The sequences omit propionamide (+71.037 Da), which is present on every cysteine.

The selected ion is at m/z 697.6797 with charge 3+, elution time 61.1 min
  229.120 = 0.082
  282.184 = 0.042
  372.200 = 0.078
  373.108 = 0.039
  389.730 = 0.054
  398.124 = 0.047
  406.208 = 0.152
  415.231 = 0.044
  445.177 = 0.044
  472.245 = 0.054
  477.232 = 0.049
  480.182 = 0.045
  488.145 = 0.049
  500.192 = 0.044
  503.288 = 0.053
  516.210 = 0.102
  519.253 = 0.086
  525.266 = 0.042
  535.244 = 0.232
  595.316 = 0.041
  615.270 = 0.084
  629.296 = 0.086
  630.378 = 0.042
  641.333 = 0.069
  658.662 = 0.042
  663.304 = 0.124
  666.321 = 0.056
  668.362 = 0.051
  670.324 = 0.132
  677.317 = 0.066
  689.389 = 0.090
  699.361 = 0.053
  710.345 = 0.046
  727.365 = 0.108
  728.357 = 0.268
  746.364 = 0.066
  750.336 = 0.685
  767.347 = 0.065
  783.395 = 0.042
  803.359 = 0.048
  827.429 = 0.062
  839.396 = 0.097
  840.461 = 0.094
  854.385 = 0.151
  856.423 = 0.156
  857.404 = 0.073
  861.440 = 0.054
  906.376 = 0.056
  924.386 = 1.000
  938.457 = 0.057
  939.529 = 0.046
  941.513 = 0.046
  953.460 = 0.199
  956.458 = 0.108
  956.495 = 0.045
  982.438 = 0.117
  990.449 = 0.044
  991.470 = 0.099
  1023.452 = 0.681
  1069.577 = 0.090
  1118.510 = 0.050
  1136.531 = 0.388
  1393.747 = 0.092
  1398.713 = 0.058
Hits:
#1 DILSNGQQVLVCSQEGSSR, 0.99
Mods: only the fixed ones | Chemical formula: C84H143N27O33S | Theoretical neutral mass: 2090.0062 Da | Mass error: +5.3 ppm | Matched intensity: 56% | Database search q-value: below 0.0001 | Protein: ATP-dependent (S)-NAD(P)H-hydrate dehydratase (NAXD, Q8IW45) | Position in protein: 250-268 | Precursor neutral mass: 2090.017 Da | Order not fixed by the main ion series: D1-I2, L3-G6, G16-R19
Fragment matches: 229.120 -> b2; 406.208 -> y4; 525.266 -> b5-H2O; 535.244 -> y5; 663.304 -> y6; 710.345 -> b7-H2O; 728.357 -> b7; 746.364 -> y13++; 750.336 -> y7; 839.396 -> b8-NH3; 856.423 -> b8; 906.376 -> y8-H2O; 924.386 -> y8; 938.457 -> b9-NH3; 1023.452 -> y9; 1118.510 -> y10-H2O; 1136.531 -> y10

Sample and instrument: The analysed material came from Homo sapiens. Sample conditions: material: cerebral cortex; clinical group: Alzheimer disease; extract: sarkosyl-insoluble fraction. Proteolytic enzyme: trypsin. MS instrument: timsTOF Pro.